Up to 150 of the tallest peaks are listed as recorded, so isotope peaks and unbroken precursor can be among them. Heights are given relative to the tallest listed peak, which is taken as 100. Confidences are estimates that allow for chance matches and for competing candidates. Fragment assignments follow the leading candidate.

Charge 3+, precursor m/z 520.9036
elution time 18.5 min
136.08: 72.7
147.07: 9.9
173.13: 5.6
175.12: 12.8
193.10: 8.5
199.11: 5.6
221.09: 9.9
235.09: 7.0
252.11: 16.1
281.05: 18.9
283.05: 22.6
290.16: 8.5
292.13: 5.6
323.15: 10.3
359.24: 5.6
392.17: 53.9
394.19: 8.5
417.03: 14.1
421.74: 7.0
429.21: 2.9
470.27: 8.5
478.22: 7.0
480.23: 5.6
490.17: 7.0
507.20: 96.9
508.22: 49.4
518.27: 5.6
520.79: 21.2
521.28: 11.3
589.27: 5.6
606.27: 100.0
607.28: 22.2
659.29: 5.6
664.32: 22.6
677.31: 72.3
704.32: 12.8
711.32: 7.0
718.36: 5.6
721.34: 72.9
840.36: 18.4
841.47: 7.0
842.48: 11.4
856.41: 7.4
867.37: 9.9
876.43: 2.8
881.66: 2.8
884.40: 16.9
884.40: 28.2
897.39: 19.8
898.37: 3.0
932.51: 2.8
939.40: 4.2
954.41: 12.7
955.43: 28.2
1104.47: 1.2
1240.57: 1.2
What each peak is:
175.12: y1 +R
392.17: y3 +GC[Carbamidomethyl]
507.20: y4 +D
606.27: y5 +V
677.31: y6 +A
840.36: y7 +Y
897.39: y8 +G
954.41: y9 +G
252.11: b2 +NH
323.15: b3 +A
394.19: b4 +A
664.32: b7 +NVG
721.34: b8 +G
884.40: b9 +Y
955.43: b10 +A
478.22: b10++
490.17: y4-NH3
659.29: y6-H2O
704.32: b8-NH3
867.37: b9-NH3
856.41: a9
193.10: int. GY-CO
221.09: int. GY
136.08: immonium Y
ID: NHAANVGGYAVDGC[Carbamidomethyl]R
Match confidence: 99%
Mods: carbamidomethylation on C14; Matched intensity: 69%; Bond coverage: 11 of 14; From protein: Mini zinc finger protein 2-like (LOC101488367, A0A1S3DY23); Organism: Cicer arietinum; Measured neutral mass: 1559.689 Da; Residues the ladder does not order: N1-H2, N5-V6, G13-C14

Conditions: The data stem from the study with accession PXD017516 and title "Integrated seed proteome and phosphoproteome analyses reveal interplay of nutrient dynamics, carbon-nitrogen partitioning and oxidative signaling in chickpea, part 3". The sample under study is from Cicer arietinum. Protein digestion was performed with trypsin. These spectra were measured on TripleTOF 6600.